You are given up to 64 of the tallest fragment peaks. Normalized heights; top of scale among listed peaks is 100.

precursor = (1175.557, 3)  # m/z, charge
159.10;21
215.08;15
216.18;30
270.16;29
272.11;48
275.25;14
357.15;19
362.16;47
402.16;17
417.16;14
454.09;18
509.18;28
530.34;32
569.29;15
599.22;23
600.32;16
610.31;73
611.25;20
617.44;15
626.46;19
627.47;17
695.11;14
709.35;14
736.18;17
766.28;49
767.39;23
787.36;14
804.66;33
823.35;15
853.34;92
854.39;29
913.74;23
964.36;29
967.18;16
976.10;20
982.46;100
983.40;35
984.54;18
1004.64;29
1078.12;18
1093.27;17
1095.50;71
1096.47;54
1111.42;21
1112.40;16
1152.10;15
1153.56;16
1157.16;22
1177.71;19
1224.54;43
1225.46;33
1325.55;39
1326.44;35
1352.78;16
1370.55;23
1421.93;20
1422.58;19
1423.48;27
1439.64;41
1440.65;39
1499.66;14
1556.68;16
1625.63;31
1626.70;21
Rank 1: TLGLYSPSYEMQFGPDIWNTEIESGVTFSQK
Certainty: very high, 99%
Mods: none
Molecular formula: C160H234N36O52S
Theoretical neutral mass: 3523.6494 Da
Explained intensity: 66%
Cleavages seen: 17 of 30
From protein: PPIC-type PPIASE domain protein (HMPREF0389_00275, D6GRR9)
Protein's organism: Filifactor alocis
Observed mass: 3523.649 Da
Order not fixed by the main ion series: T1-L2, L4-E10, M11-Q12, P15-W18, I22-E23, Q30-K31
Peak annotations: y(2) (275.25), y(3) (362.16), y(4) (509.18), y(5) (610.31), y(6) (709.35), y(7) (766.28), y(8) (853.34), y(10) (1095.50), y(11) (1224.54), y(12) (1325.55), y(13) (1439.64), y(17)^2+ (976.10), y(18)^2+ (1004.64), y(19)^2+ (1078.12), b(2) (215.08), b(3) (272.11), b(10) (1111.42), b(12) (1370.55), y(13)-17 (1422.58), b(14)-18 (1556.68), a(4) (357.15), y(9)-18 or b(9)-18 (964.36), y(9) or b(9) (982.46), b(13)-18 or b(27)-18^2+ (1499.66), y(14) or b(29)^2+ (1625.63), imm W (159.10), y(5) 13C (611.25), y(7) 13C (767.39), y(8) 13C (854.39), y(10) 13C (1096.47), b(10) 13C (1112.40), y(11) 13C (1225.46), y(12) 13C (1326.44), y(13) 13C (1440.65)

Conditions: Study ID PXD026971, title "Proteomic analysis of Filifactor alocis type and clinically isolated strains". The sample derives from Filifactor alocis. Experimental condition: material: cells; medium: fastidious anaerobe agar; time: 3 days; extract: tryptic digest (PreOmics iST). Peptides were produced with trypsin as the protease. The peptide ions were fragmented by HCD; the mass spectrometer was Orbitrap Fusion. Low-resolution MS/MS; allow 0.5 m/z on fragment masses.